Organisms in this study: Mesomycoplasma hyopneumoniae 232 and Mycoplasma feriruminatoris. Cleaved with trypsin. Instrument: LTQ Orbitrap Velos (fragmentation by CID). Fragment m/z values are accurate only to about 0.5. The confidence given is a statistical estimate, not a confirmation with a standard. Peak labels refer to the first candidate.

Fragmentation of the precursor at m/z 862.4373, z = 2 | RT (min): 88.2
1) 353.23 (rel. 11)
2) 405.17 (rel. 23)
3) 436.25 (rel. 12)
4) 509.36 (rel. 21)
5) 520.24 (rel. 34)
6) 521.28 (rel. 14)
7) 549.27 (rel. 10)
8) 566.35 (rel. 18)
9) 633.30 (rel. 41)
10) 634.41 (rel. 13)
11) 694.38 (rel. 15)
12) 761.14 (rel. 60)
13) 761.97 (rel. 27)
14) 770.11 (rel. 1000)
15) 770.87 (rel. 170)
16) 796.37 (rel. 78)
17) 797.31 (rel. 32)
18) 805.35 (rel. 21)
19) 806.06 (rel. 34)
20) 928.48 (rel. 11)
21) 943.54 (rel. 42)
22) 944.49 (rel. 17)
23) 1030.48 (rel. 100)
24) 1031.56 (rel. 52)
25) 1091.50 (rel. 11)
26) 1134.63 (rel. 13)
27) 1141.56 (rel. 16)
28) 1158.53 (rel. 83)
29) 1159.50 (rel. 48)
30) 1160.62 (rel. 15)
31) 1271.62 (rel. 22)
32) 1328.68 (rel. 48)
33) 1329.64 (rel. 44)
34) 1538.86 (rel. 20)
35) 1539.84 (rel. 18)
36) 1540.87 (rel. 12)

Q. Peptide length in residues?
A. Number of residues: 15.

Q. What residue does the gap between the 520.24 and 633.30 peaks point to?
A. Observed 113.06, residue mass 113.08, matched to leucine or isoleucine (L/I).

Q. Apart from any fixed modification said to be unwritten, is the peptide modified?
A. Negative.

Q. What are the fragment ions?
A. 405.17 (y3); 520.24 (y4); 633.30 (y5); 796.37 (y6); 943.54 (y7); 1030.48 (y8); 1158.53 (y9); 1271.62 (y10); 1328.68 (y11); 770.11 (y13++); 805.35 (y14++); 566.35 (b6); 694.38 (b7); 928.48 (b9); 1091.50 (b10); 436.25 (b5-NH3); 549.27 (b6-NH3); 521.28 (y4 iso1); 634.41 (y5 iso1); 797.31 (y6 iso1); 944.49 (y7 iso1); 1031.56 (y8 iso1); 1159.50 (y9 iso1); 1329.64 (y11 iso1)

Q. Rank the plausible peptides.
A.
1. NAPLGLQSFYLDTER (confident)